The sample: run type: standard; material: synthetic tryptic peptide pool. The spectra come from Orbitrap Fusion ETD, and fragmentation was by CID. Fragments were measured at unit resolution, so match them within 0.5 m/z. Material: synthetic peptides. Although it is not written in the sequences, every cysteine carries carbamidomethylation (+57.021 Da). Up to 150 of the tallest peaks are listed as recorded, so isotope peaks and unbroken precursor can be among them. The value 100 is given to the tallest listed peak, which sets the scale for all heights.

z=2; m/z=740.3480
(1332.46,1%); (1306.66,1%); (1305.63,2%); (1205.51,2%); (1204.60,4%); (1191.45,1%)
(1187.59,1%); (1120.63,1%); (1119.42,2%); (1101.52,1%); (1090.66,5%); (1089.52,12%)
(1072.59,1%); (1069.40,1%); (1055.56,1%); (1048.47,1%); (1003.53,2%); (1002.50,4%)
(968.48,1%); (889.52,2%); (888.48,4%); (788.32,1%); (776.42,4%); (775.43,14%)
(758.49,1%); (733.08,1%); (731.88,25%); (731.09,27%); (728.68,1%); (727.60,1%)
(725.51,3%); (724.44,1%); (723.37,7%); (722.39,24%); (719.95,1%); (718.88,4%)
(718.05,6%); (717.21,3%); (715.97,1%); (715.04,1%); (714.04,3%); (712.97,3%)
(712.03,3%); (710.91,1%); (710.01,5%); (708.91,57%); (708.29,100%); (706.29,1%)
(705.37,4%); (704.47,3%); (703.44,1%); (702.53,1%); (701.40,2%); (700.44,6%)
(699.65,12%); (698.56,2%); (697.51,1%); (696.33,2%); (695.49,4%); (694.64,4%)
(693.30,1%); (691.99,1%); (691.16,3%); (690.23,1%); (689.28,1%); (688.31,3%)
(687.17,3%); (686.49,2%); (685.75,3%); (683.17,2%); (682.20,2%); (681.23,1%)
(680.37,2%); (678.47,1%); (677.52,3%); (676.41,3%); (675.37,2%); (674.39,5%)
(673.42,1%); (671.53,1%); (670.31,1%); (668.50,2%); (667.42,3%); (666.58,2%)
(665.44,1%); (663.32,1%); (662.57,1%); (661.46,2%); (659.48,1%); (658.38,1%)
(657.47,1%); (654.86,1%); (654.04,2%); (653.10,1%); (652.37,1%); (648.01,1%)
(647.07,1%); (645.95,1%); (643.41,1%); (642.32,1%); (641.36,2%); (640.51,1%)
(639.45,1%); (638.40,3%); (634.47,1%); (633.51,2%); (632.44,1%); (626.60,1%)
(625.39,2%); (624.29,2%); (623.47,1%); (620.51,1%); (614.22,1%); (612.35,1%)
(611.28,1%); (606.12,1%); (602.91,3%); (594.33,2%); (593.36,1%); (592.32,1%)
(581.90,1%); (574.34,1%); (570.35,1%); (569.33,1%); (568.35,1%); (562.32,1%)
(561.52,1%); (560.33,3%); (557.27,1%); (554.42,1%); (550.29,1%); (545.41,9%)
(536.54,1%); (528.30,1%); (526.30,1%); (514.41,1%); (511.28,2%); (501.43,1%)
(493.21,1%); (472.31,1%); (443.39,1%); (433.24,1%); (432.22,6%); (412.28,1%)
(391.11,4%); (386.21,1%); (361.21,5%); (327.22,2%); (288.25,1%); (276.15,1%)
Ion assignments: y3 +GER = 361.21, y4 +A = 432.22, y5 +K = 560.33, y6 +N = 674.39, y7 +T = 775.43, y8 +I = 888.48, y9 +N = 1002.50, y10 +S = 1089.52, y10²⁺ = 545.41, y11 +D = 1204.60, y11²⁺ = 602.91, y12²⁺ +A = 638.40, b4 = 391.11, b7 +SNI = 705.37, b11 = 1119.42, b7-NH3 = 688.31, parent-H2O²⁺ = 731.09, y4 M+1 = 433.24, y5 M+1 = 561.52, y6 M+1 = 675.37, b7-NH3 M+1 = 689.28, b7 M+1 = 706.29, y7 M+1 = 776.42, y8 M+1 = 889.52, y9 M+1 = 1003.53, y10 M+1 = 1090.66, y11 M+1 = 1205.51
Candidates:
1. M[+15.9949]GADSNITNKAGER (prob. 99%)
Mods: oxidation on M1
Monoisotopic mass: 1478.6784 Da
Precursor error: +2.1 ppm
Cleavages seen: 10 of 13
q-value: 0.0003
Order not shown by the fragments: M1-G2, G12-R14